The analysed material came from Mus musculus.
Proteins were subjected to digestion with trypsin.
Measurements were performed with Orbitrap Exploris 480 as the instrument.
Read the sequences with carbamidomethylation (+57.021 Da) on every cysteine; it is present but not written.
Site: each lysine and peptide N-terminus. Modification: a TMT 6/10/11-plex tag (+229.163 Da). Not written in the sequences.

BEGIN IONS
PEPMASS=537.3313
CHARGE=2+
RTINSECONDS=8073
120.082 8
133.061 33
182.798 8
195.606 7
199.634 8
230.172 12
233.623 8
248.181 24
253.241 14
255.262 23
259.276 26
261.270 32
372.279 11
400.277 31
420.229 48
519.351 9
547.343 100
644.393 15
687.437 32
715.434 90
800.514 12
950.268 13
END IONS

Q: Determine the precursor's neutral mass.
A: 1072.648 Da, i.e. (m/z − 1.00728) × 2.

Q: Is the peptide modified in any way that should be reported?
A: Modifications to report: none.

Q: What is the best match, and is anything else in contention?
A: GLFPAILN
Assignment confidence: 0.98

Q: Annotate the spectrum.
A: y1 = 133.06 | b2 = 400.28 | b3 = 547.34 | b4 = 644.39 | b5 = 715.43 | a2 = 372.28 | a3 = 519.35 | a5 = 687.44 | F immonium = 120.08 | tag ion = 230.17

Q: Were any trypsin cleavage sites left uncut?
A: None were missed.